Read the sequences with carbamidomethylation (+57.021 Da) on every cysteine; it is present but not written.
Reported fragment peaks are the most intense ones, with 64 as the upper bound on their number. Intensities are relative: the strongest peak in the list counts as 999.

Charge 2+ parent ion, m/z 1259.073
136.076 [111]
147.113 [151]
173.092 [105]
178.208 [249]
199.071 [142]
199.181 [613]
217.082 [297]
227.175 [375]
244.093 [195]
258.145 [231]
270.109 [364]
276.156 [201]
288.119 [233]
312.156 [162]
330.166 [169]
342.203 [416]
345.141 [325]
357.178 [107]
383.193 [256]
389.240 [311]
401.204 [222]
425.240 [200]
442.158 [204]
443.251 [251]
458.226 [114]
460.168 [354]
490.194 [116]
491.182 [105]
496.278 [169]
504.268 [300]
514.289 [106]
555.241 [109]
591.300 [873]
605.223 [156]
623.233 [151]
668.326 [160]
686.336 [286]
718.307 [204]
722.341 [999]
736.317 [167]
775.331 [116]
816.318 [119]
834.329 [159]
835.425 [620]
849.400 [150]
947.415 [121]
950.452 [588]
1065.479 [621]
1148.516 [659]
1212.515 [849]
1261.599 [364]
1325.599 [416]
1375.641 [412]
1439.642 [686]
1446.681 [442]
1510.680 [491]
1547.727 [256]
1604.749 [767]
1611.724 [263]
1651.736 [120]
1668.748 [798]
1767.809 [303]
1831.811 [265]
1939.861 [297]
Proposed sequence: LIDTAGDYGTANIM[Oxidation]DDIMSDLEK - 99%
Chemical formula: C105H169N25O42S2 | Intensity explained: 87% | Observed mass: 2516.131 Da | Order taken from the database: G6-D7
Peak annotations: 722.341 y6, 591.300 y5, 1212.515 y10, 1668.748 y15, 1604.749 y15-CH4SO, 1439.642 y12, 1148.516 y10-CH4SO, 1065.479 y9, 835.425 y7, 199.181 a2, 950.452 y8, 1510.680 y13, 1446.681 y13-CH4SO, 342.203 b3, 1325.599 y11, 1375.641 y12-CH4SO, 227.175 b2, 270.109 internal-DTA-H2O, 1261.599 y11-CH4SO, 345.141 internal-DTAG, 389.240 y3, 1767.809 y16-CH4SO, 504.268 y4, 1939.861 y18-CH4SO, 217.082 internal-DT, 686.336 b7, 1831.811 y16, 1611.724 y14, 1547.727 y14-CH4SO, 443.251 b4, 288.119 internal-DTA, 258.145 y2-H2O, 401.204 internal-IDTA, 276.156 y2, 425.240 b4-H2O, 244.093 internal-AGD, 496.278 b5-H2O, 330.166 internal-IDT, 312.156 internal-IDT-H2O, 668.326 b7-H2O, 147.113 y1, 849.400 b8, 199.071 internal-DT-H2O, 1651.736 y15-NH3, 490.194 internal-NIM[Oxidation]D, 136.076 imm. Y, 514.289 b5, 491.182 internal-IM[Oxidation]DD, 173.092 internal-TA

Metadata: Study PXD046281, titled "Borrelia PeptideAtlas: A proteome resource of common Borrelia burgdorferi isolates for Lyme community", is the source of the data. The sample under study is from Borreliella burgdorferi.